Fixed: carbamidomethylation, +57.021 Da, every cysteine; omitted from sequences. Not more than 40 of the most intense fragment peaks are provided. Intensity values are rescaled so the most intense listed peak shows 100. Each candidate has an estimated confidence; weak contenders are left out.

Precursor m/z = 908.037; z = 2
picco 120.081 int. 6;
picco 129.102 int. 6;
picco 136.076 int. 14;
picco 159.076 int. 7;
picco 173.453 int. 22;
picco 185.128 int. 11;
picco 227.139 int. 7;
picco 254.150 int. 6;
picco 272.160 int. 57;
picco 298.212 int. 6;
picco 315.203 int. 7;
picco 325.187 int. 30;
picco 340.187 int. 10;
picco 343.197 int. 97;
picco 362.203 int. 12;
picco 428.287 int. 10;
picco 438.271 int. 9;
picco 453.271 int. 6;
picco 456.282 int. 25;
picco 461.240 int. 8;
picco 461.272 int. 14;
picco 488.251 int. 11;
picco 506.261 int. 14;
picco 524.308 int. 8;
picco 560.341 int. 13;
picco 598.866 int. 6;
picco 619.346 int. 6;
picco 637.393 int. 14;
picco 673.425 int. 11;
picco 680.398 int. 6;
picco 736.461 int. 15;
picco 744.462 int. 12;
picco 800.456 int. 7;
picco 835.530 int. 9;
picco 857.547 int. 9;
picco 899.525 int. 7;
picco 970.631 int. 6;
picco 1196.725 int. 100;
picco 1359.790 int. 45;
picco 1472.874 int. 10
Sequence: SAIAIYPELLALVVSQK
Conf.: secure, 99%
Other candidates: nothing close
Modified residues: none
Calculated monoisotopic mass: 1814.0553 Da
Backbone bonds with an ion: 12 of 16
Observed mass: 1814.059 Da
Peak labels:
362.203: y3
461.272: y4
560.341: y5
673.425: y6
744.462: y7
857.547: y8
970.631: y9
1196.725: y11
598.866: y11^2
1359.790: y12
680.398: y12^2
1472.874: y13
159.076: b2
272.160: b3
343.197: b4
456.282: b5
619.346: b6
129.102: y1-H2O
254.150: b3-H2O
325.187: b4-H2O
438.271: b5-H2O
315.203: a4
428.287: a5
899.525: parent-NH3^2
185.128: internal-AI
298.212: internal-IAI
340.187: internal-PEL
453.271: internal-PELL
524.308: internal-PELLA
637.393: internal-PELLAL
136.076: Y immonium

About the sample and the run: Organisms in this study: Sulfurospirillum multivorans and Sulfurospirillum cavolei NBRC 109482. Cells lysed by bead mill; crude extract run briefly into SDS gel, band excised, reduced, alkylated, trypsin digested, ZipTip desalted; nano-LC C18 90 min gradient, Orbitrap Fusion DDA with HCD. Sample details: material: cells; extract: crude extract, short SDS gel cleanup. Digestion of the proteins employed trypsin. Run on Orbitrap Fusion, fragmented with HCD.